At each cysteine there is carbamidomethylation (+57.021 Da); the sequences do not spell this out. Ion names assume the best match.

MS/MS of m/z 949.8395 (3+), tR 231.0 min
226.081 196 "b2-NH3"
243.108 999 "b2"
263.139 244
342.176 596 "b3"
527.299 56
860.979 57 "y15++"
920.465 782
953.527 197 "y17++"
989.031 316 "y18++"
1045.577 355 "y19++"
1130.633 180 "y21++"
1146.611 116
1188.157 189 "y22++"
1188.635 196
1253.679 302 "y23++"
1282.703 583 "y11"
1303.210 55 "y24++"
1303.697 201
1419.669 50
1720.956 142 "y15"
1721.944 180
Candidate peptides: {"NQVMDGLLAANPIEVPKALLENEVNR": "very likely, 90%"}
PTMs: none
Chemical formula: C123H207N35O40S
Calculated mass: 2846.4960 Da
Error: +0.2 ppm
Cleavages seen: 9 of 25
From protein: Trigger factor (tig, Q88KJ1)
Order not shown by the fragments: N1-Q2, G6-L7, A10-N11, P12-V15, P16-R26

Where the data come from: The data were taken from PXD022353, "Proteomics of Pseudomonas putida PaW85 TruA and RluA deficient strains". Material from Pseudomonas putida KT2440 was analysed. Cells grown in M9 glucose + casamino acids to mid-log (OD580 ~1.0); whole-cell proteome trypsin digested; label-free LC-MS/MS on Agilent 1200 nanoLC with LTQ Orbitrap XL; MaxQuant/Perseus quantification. The sample: strain: PaW85 (KT2440 isogenic); material: whole cells; genotype: wild type; medium: M9 glucose + casamino acids; time: mid-log phase. Enzymatic digestion was performed using trypsin. The measurements were made on LTQ Orbitrap XL.